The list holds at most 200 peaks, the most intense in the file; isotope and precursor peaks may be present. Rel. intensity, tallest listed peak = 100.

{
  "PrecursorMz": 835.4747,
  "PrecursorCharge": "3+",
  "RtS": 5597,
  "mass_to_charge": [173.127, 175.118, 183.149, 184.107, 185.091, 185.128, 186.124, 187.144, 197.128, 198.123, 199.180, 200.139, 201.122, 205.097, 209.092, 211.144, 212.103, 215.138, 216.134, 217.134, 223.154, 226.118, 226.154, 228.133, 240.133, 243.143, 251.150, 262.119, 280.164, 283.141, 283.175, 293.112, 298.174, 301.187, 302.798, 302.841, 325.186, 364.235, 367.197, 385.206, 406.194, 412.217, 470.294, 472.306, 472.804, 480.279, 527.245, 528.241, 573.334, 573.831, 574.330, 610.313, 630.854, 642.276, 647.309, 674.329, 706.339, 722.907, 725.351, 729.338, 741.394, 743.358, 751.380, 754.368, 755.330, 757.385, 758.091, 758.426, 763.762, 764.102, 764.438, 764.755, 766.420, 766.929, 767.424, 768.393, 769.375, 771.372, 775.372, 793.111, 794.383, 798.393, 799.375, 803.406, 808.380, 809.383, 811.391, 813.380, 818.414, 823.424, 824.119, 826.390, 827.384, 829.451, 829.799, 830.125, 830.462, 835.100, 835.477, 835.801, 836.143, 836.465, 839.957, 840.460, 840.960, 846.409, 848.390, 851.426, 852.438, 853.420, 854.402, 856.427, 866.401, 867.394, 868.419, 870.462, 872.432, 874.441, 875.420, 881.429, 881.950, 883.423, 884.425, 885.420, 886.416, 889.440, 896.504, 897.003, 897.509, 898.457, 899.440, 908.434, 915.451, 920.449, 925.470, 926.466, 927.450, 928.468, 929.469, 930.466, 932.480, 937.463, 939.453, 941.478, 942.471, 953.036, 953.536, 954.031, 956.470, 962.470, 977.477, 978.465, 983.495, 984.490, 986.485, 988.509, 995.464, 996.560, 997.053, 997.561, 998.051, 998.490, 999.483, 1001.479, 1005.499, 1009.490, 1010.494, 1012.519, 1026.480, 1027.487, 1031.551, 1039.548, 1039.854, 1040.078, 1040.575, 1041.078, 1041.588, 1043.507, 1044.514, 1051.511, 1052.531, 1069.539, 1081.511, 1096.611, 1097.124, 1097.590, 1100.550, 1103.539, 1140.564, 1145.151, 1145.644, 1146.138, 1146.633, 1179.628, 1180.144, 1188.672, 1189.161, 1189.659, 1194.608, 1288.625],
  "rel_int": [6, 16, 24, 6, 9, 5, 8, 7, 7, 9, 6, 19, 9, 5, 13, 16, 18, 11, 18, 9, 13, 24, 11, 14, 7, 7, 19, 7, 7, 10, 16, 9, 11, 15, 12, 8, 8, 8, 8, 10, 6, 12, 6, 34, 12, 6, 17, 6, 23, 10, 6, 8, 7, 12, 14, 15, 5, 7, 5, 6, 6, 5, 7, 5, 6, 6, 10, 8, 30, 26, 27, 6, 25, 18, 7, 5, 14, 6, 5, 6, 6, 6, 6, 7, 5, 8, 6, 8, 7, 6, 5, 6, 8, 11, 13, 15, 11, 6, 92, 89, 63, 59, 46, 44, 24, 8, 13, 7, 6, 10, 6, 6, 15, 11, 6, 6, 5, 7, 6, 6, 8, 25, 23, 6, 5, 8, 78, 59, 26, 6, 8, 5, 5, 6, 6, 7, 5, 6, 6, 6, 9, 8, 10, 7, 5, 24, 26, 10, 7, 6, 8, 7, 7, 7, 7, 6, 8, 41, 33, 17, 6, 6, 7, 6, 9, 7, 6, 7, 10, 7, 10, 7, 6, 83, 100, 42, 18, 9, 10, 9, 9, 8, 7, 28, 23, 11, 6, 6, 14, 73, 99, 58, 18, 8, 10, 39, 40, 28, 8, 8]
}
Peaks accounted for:
- y1 +R, 175.12
- y8(2+), 472.31
- y10(2+) +SD, 573.33
- y11(2+) +D, 630.85
- y13(2+) +AL, 722.91
- y14(2+) +S, 766.42
- y15(2+) +F, 839.96
- y16(2+) +L, 896.50
- y17(2+) +I, 953.04
- y18(2+) +S, 996.56
- y19(2+) +S, 1040.08
- y20(2+) +L, 1096.61
- y21(2+) +P, 1145.15
- y21(3+), 763.76
- y22(2+) +S, 1188.67
- b2 +KS, 216.13
- y19-NH3(2+), 1031.55
- b2-H2O, 198.12
- b16-NH3(2+), 823.42
- precursor-NH3(3+), 829.80
- precursor(3+), 835.48
- SPL-H2O internal, 280.16
- SPL internal, 298.17
- SPLS internal, 385.21
- y8(2+) iso1, 472.80
- y10(2+) iso1, 573.83
- y10(2+) iso2, 574.33
- y21(3+) iso1, 764.10
- y21(3+) iso2, 764.44
- y15(2+) iso1, 840.46
- y15(2+) iso2, 840.96
- y16(2+) iso1, 897.00
- y16(2+) iso2, 897.51
- y17(2+) iso1, 953.54
- y17(2+) iso2, 954.03
- y18(2+) iso1, 997.05
- y18(2+) iso2, 997.56
- y19(2+) iso1, 1040.58
- y19(2+) iso2, 1041.08
- y19(2+) iso3, 1041.59
- y21(2+) iso1, 1145.64
- y21(2+) iso2, 1146.14
- y21(2+) iso3, 1146.63
Peptide: KSPLSSILFSALDSDTRITALLR
Estimated probability: 99%
Mods: none
Formula: C111H190N30O35
Monoisotopic mass: 2503.4010 Da
Precursor error: +0.5 ppm
Explained intensity: 46%
Bond coverage: 14 of 22
Protein match: KAT8 regulatory NSL complex subunit 1 (Kansl1, Q80TG1)
Residues whose order the peaks leave open: A11-L12, S14-D15, T16-L22

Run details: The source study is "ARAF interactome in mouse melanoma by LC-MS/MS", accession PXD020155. The sample was obtained from Mus musculus. Sample conditions: strain: NRAS-mutated mouse melanoma cells; material: cultured melanoma cells; medium: HAM F-12 with 10% fetal bovine serum; extract: anti-ARAF immunoprecipitation, on-bead tryptic digest. Enzyme used for proteolysis: trypsin. How were the spectra acquired? On Q Exactive HF-X, using HCD.